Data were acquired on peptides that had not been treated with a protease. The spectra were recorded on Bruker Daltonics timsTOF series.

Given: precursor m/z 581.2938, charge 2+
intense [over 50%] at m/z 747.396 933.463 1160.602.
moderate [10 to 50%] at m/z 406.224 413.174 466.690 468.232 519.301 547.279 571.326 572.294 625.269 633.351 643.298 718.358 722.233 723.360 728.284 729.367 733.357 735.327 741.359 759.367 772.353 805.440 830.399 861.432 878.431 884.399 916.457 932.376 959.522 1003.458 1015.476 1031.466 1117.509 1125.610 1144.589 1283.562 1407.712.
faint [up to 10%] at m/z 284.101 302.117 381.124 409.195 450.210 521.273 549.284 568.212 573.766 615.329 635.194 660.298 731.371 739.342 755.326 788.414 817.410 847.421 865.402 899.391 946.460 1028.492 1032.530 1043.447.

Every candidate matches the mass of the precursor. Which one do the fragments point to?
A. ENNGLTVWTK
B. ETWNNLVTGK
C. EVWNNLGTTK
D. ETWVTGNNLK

EVWNNLGTTK, choice C. A count of matched b and y ions gives 2 for A, 2 for B, 8 for C and 2 for D.

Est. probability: 99%
Fragment matches:
933.463	y(8)
747.396	y(7)
916.457	y(8)-NH3
633.351	y(6)
406.224	y(4)
729.367	y(7)-H2O
572.294	parent-H2O++
519.301	y(5)
625.269	b(5)-H2O
1015.476	b(9)
643.298	b(5)
739.342	b(6)-NH3
615.329	y(6)-H2O
1032.530	y(9)